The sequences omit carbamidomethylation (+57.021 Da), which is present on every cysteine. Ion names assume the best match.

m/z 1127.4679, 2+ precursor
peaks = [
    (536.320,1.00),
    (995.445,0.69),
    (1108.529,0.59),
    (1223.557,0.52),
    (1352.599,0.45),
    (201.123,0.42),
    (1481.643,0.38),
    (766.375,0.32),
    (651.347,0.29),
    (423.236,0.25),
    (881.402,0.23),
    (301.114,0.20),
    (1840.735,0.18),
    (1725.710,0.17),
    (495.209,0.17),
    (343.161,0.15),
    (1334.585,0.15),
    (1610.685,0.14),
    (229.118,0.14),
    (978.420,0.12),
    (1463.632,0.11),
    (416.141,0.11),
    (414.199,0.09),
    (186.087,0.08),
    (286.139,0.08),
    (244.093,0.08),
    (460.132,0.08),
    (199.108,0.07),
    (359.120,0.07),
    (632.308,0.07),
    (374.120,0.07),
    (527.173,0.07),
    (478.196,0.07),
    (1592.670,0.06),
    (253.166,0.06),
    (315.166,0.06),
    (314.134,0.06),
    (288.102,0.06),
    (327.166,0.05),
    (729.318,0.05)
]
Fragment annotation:
| m/z | ion |
|---|---|
| 186.087 | int(GGA) |
| 201.123 | a2 |
| 229.118 | b2 |
| 244.093 | int(GAD) |
| 286.139 | b3 |
| 301.114 | int(GGAD) |
| 315.166 | a4 |
| 343.161 | b4 |
| 359.120 | int(GADD) |
| 374.120 | int(DEE) |
| 414.199 | b5 |
| 423.236 | y3 |
| 460.132 | int(NDDD) |
| 536.320 | y4 |
| 651.347 | y5 |
| 766.375 | y6 |
| 881.402 | y7 |
| 978.420 | y8-NH3 |
| 995.445 | y8 |
| 1108.529 | y9 |
| 1223.557 | y10 |
| 1334.585 | y11-H2O |
| 1352.599 | y11 |
| 1463.632 | y12-H2O |
| 1481.643 | y12 |
| 1592.670 | y13-H2O |
| 1610.685 | y13 |
| 1725.710 | y14 |
| 1840.735 | y15 |
Hits:
1. DLGGADDEEEDINDDDIRTF (prob. 99%)
Modifications: none; Chemical formula: C91H136N24O43; Monoisotopic mass: 2252.9193 Da; Mass error: +0.9 ppm; Bonds covered: 16 of 19; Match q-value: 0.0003; Protein: Ig-like domain-containing protein (mrps-27, G5ECC9); Position in protein: 199-218; Neutral mass: 2252.921 Da; Stretches of unproven order: D1-L2, R18-F20

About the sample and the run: Material from Caenorhabditis elegans was analysed. Conditions of this sample: strain: syp-4::ha(ie29); gfp::cosa-1(meIs8); genotype: HA-tagged SYP-4, GFP-tagged COSA-1; material: meiotic nuclei from germline; time: young adult (48 hours after L1); medium: peptone-enriched nematode growth medium with E. coli OP50; treatment: bait: anti-HA antibody (SYP-4::HA); extract: anti-HA immunoprecipitation, in-gel digestion. The proteins had been digested by chymotrypsin.